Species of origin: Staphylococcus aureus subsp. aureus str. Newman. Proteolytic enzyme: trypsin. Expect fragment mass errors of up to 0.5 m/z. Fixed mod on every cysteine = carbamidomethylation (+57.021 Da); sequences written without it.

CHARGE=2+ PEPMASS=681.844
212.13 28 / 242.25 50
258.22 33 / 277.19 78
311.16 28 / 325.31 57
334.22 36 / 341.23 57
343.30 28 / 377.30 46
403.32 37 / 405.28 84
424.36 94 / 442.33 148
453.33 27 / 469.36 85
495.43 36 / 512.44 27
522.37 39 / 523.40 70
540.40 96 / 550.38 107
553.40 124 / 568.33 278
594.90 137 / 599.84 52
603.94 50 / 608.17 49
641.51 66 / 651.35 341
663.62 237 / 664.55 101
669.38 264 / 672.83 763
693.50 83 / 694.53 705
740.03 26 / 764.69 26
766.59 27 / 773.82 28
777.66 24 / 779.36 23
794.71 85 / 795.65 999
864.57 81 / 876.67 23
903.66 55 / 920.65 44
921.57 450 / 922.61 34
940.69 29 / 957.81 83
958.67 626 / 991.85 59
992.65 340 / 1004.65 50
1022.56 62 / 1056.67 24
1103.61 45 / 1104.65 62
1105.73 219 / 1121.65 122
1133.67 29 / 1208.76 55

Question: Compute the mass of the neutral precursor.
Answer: M = (m/z − 1.00728) × 2 = 1361.673 Da.

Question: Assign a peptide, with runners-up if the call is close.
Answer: AGEFYTPQQVSK[Label:13C(6)15N(2)]
ID confidence: 99%

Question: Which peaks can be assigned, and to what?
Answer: 242.25 -> y2 | 341.23 -> y3 | 469.36 -> y4 | 694.53 -> y6 | 795.65 -> y7 | 958.67 -> y8 | 1105.73 -> y9 | 553.40 -> y9^2 | 258.22 -> b3 | 405.28 -> b4 | 568.33 -> b5 | 669.38 -> b6 | 766.59 -> b7 | 1022.56 -> b9 | 1121.65 -> b10 | 1208.76 -> b11 | 940.69 -> y8-H2O | 550.38 -> b5-H2O | 651.35 -> b6-H2O | 1004.65 -> b9-H2O | 1103.61 -> b10-H2O | 1104.65 -> b10-NH3 | 377.30 -> a4 | 540.40 -> a5 | 672.83 -> prec-H2O^2

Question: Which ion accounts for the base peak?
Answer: The identity of the m/z 795.65 peak is y7: the last 7 residues (TPQQVSK), charge 1+.

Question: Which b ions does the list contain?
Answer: b3, b4, b5, b6, b7, b9, b10 and b11.

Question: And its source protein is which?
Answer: site-specific DNA-methyltransferase (adenine-specific) (hsdM, A0A0H3K971), residues 261 to 272.

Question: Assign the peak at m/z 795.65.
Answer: m/z 795.65 is identified as y7, representing the last 7 residues (TPQQVSK), charge 1+.